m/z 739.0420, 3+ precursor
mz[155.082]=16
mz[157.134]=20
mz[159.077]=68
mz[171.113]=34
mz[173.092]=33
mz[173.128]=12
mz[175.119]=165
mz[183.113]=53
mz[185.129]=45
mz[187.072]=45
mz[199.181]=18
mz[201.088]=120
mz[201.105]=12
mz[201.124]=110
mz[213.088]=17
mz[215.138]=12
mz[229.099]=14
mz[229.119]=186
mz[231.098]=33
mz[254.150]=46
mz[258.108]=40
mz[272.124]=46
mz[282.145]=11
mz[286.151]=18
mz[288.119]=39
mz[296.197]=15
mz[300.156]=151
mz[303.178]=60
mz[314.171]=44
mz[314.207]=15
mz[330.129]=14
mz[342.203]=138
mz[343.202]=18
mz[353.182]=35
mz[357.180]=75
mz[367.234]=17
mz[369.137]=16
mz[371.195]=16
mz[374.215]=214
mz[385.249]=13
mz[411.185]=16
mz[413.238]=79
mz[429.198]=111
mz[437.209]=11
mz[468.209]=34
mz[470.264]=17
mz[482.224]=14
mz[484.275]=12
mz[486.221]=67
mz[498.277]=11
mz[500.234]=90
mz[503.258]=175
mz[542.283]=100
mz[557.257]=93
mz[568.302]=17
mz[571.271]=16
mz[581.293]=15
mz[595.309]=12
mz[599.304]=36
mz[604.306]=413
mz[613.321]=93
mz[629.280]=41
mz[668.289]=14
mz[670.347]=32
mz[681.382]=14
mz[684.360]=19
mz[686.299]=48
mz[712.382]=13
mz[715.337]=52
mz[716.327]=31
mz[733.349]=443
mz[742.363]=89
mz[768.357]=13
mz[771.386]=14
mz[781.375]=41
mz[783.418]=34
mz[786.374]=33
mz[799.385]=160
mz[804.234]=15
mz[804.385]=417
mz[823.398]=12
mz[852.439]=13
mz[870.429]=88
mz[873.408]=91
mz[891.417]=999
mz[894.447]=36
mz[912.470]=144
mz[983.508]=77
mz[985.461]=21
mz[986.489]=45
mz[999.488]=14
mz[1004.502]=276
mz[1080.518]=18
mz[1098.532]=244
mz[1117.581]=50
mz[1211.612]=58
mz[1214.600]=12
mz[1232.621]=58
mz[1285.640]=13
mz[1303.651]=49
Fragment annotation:
m/z 157.13: int. LA-28
m/z 159.08: int. SA
m/z 171.11: int. GL
m/z 173.09: int. AE-28
m/z 175.12: y1
m/z 185.13: int. LA
m/z 187.07: int. EG
m/z 201.09: int. AE
m/z 201.12: a2
m/z 213.09: int. ET-18
m/z 229.12: b2
m/z 231.10: int. ET
m/z 258.11: int. AEG
m/z 272.12: int. AEA
m/z 286.15: y2-17
m/z 288.12: int. SAE
m/z 300.16: int. DLA
m/z 303.18: y2
m/z 314.17: int. LAE
m/z 314.21: a3
m/z 330.13: int. EAE
m/z 342.20: b3
m/z 357.18: int. GLAD
m/z 371.20: int. AEGL
m/z 374.22: y3
m/z 413.24: b4
m/z 429.20: int. DLAE
m/z 437.21: y8-18^2
m/z 503.26: y4
m/z 542.28: b5
m/z 595.31: b6-18
m/z 604.31: y5
m/z 613.32: b6
m/z 715.34: y6-18
m/z 716.33: y6-17
m/z 733.35: y6
m/z 742.36: b7
m/z 771.39: a8
m/z 781.38: b8-18
m/z 786.37: y7-18
m/z 799.39: b8
m/z 804.39: y7
m/z 873.41: y8-18
m/z 891.42: y8
m/z 912.47: b9
m/z 983.51: b10
m/z 986.49: y9-18
m/z 1004.50: y9
m/z 1080.52: b11-18
m/z 1098.53: b11
m/z 1117.58: y10
m/z 1211.61: b12
m/z 1214.60: y11-18
m/z 1232.62: y11
m/z 1285.64: y12-18
m/z 1303.65: y12
Possible identities:
1. IDLAEAEGLADLLSAETEAQR, probability 0.99
Molecular formula: C93H155N25O37; Share of listed intensity explained: 84%; Organism: Paracoccus denitrificans; Measured neutral mass: 2214.104 Da; Stretches of unproven order: I1-D2

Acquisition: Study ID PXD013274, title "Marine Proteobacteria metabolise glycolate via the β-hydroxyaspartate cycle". The sample was sourced from Paracoccus denitrificans PD1222. Sample conditions: strain: PD1222; material: cells; time: mid-exponential phase; extract: SDS lysate, tryptic peptides (SP3). Digestion: trypsin. Spectra from Q Exactive.